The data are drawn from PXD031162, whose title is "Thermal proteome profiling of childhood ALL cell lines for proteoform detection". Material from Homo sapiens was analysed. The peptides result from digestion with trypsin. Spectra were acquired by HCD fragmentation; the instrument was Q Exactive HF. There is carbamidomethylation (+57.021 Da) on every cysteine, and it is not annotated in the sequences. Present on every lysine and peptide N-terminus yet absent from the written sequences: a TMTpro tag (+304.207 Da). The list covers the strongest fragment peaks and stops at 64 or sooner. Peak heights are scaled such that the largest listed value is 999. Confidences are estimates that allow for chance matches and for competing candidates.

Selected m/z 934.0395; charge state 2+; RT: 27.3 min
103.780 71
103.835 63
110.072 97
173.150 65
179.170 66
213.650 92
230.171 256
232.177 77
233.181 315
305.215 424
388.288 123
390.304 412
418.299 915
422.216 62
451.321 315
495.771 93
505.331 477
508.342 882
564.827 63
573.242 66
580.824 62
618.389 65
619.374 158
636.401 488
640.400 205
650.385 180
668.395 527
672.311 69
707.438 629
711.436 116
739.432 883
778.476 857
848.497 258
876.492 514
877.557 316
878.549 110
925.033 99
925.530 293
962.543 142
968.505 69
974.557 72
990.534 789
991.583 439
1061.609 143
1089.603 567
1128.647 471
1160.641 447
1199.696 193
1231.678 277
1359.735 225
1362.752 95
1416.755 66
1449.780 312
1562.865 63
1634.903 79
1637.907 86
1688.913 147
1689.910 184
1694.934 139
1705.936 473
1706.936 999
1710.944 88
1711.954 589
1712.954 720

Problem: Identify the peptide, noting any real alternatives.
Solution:
* ISYAHNVAAQGK, 99%

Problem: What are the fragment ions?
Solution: 418.30 [b1] | 739.43 [b4] | 508.34 [y2] | 778.48 [y5] | 990.53 [b6] | 707.44 [y4] | 1089.60 [b7] | 668.40 [b3] | 876.49 [b5] | 636.40 [y3] | 505.33 [b2] | 1128.65 [y8] | 1160.64 [b8] | 991.58 [y7] | 305.22 [tag ion] | 390.30 [a1] | 451.32 [y1] | 1449.78 [y11] | 925.53 [prec-17^2] | 1231.68 [b9] | 848.50 [a5] | 1359.74 [b10] | 640.40 [a3] | 650.39 [b3-18] | 619.37 [y3-17] | 1061.61 [a7] | 962.54 [a6] | 711.44 [a4] | 925.03 [prec-18^2] | 110.07 [imm. H] | 1362.75 [y10] | 495.77 [b6^2] | 974.56 [y7-17] | 1416.76 [b11] | 618.39 [y3-18] | 564.83 [y8^2] | 580.82 [b8^2] | 422.22 [int. AHNV]

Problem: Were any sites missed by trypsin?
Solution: No missed cleavages.